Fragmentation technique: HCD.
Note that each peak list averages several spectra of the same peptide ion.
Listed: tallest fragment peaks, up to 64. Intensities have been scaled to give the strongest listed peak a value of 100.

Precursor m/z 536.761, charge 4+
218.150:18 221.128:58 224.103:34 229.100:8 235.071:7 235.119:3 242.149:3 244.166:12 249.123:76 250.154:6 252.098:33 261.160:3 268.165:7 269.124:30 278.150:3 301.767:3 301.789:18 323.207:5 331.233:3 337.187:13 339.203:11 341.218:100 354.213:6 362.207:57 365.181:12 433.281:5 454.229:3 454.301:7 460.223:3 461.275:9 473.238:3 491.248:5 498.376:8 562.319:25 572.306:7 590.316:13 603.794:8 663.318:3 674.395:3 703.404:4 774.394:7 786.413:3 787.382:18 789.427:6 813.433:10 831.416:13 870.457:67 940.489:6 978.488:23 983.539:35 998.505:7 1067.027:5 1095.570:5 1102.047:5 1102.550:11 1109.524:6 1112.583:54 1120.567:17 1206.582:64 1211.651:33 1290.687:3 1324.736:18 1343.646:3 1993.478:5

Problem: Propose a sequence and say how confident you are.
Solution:
#1 M[Oxidation]SEKT[Phospho]FLVEIGTEELPPK (0.85)
#2 M[Oxidation]S[Phospho]EKTFLVEIGTEELPPK (0.10)
Same sequence; the site is what is uncertain.

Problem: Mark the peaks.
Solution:
y2: 244.166
y3-H2O: 323.207
y3: 341.218
y4: 454.301
y7: 813.433
y8: 870.457
y9: 983.539
y10: 1112.583
y11: 1211.651
y12: 1324.736

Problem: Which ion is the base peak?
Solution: At m/z 341.218: y3, corresponding to the last 3 residues (PPK), charge 1+.

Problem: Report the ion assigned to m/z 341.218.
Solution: m/z 341.218 is identified as y3, representing the last 3 residues (PPK), charge 1+.